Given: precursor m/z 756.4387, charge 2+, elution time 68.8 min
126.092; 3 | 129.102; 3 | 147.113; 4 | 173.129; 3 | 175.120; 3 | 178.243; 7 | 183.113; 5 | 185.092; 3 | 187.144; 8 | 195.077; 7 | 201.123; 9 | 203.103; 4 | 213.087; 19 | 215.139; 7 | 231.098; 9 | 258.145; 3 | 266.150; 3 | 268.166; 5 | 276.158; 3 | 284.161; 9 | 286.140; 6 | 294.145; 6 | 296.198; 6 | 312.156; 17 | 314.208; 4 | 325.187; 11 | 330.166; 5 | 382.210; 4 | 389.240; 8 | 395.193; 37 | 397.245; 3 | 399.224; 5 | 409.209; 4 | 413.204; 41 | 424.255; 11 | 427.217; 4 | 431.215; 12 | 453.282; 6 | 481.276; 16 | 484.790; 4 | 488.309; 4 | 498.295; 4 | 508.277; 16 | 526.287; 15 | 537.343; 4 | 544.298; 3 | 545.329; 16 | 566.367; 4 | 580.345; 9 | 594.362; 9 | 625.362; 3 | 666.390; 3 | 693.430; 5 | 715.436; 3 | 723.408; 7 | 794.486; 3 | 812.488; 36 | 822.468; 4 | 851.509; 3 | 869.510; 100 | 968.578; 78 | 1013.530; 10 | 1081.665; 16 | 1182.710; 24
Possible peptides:
1. ETVTIVGPK[+42.0106]GVLEK (confidence 45%)
2. ETVTLVGPK[+42.0106]GVLEK (confidence 45%)
Assignments (top candidate): 869.510 (y8), 968.578 (y9), 413.204 (b4-H2O), 812.488 (y7), 1182.710 (y11), 213.087 (b2-H2O), 312.156 (b3-H2O), 545.329 (y5), 1081.665 (y10), 526.287 (b5-H2O), 431.215 (b4), 325.187 (int(GPK[+42.0106])), 424.255 (int(VGPK[+42.0106])), 231.098 (b2), 201.123 (int(TV)), 389.240 (y3), 187.144 (int(TI-CO)), 215.139 (int(TI)), 296.198 (int(VTI-H2O)), 330.166 (b3), 183.113 (int(TV-H2O)), 268.166 (int(PK[+42.0106])), 399.224 (int(GVLE)), 537.343 (int(PK[+42.0106]GVL)), 203.103 (a2), 147.113 (y1), 382.210 (int(GPK[+42.0106]G)), 314.208 (int(VTI)), 488.309 (y4), 484.790 (y9²⁺), 126.092 (Imm-K(ac)-NH3), 173.129 (int(TV-CO)), 129.102 (y1-H2O), 258.145 (y2-H2O), 276.158 (y2), 715.436 (y6), 544.298 (b5), 625.362 (b6-H2O)

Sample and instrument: Sample source (organism): Moorella thermoacetica ATCC 39073. Experimental condition: strain: ATCC 39073. Proteolysis: trypsin. Instrument and fragmentation method: Orbitrap Fusion Lumos, HCD.